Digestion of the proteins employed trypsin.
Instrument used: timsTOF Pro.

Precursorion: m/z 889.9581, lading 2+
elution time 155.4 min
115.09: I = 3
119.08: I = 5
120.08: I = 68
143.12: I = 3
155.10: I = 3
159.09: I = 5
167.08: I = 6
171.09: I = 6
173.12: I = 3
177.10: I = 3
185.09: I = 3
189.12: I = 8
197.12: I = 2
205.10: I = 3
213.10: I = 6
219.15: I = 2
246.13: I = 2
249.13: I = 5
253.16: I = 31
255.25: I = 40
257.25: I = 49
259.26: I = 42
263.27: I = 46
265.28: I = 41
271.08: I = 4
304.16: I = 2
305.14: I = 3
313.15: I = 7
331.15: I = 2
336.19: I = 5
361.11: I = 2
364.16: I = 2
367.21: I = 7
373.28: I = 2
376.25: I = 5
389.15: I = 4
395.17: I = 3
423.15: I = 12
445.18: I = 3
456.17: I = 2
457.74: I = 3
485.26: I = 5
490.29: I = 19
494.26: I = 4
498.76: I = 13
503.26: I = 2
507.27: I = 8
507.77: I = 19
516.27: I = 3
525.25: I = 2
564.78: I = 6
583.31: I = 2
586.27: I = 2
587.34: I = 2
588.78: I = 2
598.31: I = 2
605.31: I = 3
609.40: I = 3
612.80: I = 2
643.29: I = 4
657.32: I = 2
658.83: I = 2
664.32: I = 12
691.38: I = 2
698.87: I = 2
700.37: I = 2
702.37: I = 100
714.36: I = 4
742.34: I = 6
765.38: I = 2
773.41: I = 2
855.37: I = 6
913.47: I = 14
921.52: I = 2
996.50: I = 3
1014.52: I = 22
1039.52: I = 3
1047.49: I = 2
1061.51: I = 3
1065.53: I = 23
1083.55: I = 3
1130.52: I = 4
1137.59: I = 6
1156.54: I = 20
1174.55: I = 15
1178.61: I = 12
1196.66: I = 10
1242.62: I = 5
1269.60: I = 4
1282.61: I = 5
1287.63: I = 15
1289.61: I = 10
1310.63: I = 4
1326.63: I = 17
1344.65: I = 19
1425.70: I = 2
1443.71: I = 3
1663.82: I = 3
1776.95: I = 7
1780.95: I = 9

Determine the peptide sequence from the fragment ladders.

The neutral mass calculated from the precursor m/z 889.9581 and charge 2+ is 1777.902 Da.

y series, reading in from the C-terminus, initial value water plus a proton (19.018):
y2 189.12: +170.10 = a gap, perhaps A + V, or G + L/I
y3 336.19: +147.07 = F
y? 1289.61: +953.42 = an open gap
Delta mass, final y ion to intact peptide (MH+): 489.30 = a gap, perhaps A + N, or G + Q, after taking off the terminal +304.21

b ladder (N-terminus first), start = proton (1.007):
b1 376.25: +375.24 = A with the terminal +304.21
b2 490.29: +114.04 = N
b3 587.34: +97.05 = P
b4 702.37: +115.03 = D
b6 913.47: +211.10 = a gap, perhaps N + P
b7 1014.52: +101.05 = T
b8 1174.55: +160.03 = C(+57.02)
b9 1287.63: +113.08 = L/I
b10 1344.65: +57.02 = G
b11 1443.71: +99.06 = V
MH+ - H2O - last b ion: 317.19 = an open gap

What the steps support is (tmtpro)-ANPD[211.10]TC(cam)LGVF[170.10]; they leave the rest open. L stands for leucine or isoleucine, which have the same mass.

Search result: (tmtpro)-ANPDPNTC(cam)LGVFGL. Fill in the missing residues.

211.10 Da is PN, whose residues add up to 211.096.
170.10 Da is GL, whose residues add up to 170.106.
Peptide mass: 1777.899 Da (calculated).

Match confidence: 99%
Assignments:
imm. F 120.08
y(2)+ 189.12
int. GVF 304.16
y(3)+ 336.19
b(1)+ 376.25
b(2)+ 490.29
b(3)+ 587.34
int. PNTC(cam)LG 643.29
b(4)+ 702.37
b(6)+ 913.47
b(7)-H2O+ 996.50
b(7)+ 1014.52
b(8)-H2O+ 1156.54
b(8)+ 1174.55
b(9)-H2O+ 1269.60
b(9)+ 1287.63
y(12)+ 1289.61
b(10)-H2O+ 1326.63
b(10)+ 1344.65
b(11)-H2O+ 1425.70
b(11)+ 1443.71